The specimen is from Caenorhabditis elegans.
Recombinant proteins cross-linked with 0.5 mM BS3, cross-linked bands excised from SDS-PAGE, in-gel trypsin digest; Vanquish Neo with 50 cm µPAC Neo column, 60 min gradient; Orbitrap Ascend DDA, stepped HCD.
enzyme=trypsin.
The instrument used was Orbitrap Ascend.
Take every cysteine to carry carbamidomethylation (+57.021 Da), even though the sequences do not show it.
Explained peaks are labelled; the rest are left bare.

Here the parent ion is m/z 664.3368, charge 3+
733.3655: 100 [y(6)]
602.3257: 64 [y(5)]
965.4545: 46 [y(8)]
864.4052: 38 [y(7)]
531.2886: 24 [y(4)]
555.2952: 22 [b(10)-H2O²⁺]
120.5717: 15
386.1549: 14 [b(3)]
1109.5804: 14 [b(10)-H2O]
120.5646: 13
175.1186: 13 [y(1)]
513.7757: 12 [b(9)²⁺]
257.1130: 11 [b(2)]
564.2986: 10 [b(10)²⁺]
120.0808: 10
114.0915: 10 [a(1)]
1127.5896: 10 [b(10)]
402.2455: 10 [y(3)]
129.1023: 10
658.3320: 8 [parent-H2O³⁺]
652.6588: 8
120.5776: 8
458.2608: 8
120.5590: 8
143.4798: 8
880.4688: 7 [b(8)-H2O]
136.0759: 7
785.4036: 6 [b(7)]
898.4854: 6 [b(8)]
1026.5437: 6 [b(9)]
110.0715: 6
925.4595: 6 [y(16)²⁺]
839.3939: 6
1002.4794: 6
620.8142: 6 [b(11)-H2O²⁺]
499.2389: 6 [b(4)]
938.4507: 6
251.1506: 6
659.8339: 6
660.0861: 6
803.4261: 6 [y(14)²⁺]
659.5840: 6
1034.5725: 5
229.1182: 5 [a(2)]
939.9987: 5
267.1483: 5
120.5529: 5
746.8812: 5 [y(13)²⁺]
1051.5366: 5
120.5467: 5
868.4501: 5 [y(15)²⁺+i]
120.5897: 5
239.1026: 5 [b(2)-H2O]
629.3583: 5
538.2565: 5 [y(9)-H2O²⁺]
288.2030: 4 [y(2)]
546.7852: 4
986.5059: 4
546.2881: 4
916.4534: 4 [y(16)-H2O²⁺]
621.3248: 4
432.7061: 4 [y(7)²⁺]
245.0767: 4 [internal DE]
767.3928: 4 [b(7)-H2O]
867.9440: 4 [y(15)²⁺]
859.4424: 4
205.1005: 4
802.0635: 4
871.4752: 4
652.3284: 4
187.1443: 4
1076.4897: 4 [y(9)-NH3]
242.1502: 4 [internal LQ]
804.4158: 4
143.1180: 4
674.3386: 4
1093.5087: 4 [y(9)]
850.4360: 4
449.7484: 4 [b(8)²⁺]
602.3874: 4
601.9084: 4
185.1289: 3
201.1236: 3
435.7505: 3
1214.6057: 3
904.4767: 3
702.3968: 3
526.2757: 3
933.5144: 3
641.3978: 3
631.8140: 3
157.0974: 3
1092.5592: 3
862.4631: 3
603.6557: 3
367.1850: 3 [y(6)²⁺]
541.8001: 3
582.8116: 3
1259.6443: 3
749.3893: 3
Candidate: [Acetyl]-VDELKGTLQTMMAENIR
P(correct): 75%